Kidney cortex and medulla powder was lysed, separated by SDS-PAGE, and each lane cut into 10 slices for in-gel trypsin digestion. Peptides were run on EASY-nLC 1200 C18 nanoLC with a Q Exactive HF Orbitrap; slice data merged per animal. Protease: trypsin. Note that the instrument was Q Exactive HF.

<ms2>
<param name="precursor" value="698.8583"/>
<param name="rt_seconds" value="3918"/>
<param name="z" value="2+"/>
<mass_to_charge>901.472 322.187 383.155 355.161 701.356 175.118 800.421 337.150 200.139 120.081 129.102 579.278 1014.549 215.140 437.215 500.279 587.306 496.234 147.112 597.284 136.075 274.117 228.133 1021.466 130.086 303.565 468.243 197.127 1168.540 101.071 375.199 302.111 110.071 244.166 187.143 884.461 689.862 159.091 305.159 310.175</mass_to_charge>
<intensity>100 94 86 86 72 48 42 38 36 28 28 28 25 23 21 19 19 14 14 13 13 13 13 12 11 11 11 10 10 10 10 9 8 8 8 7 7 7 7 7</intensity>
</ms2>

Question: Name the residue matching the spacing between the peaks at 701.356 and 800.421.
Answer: The residue mass of valine (V) is 99.068, which matches the gap of 99.065.

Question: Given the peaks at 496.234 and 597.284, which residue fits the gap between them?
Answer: Gap 101.050: threonine (T), residue mass 101.048.

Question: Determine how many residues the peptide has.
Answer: The peptide is 13 residues long.

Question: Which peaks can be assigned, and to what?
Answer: 175.12 [y1 +R] | 500.28 [y4 +PLD] | 587.31 [y5 +S] | 701.36 [y6 +N] | 800.42 [y7 +V] | 901.47 [y8 +T] | 1014.55 [y9 +I] | 383.16 [b4] | 496.23 [b5 +I] | 597.28 [b6 +T] | 884.46 [y8-NH3] | 579.28 [b6-H2O] | 355.16 [a4] | 468.24 [a5] | 689.86 [parent-H2O^2] | 187.14 [int. IT-CO] | 197.13 [int. IT-H2O] | 215.14 [int. IT] | 101.07 [imm. Q]

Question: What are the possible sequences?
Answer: [Gln->pyro-Glu]-QDGVITVNSPLDR [high]

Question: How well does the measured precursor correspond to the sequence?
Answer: m/z (calc) = 698.8570; error = +1.9 ppm.

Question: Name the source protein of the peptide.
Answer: Cadherin related family member 2 (CDHR2, A0ABI0NJ88), residues 373 to 385.

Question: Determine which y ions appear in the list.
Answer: y1, y4, y5, y6, y7, y8 and y9.

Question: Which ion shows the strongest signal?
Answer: mz=901.472; ion=y8; description=the last 8 residues (TVNSPLDR), charge 1+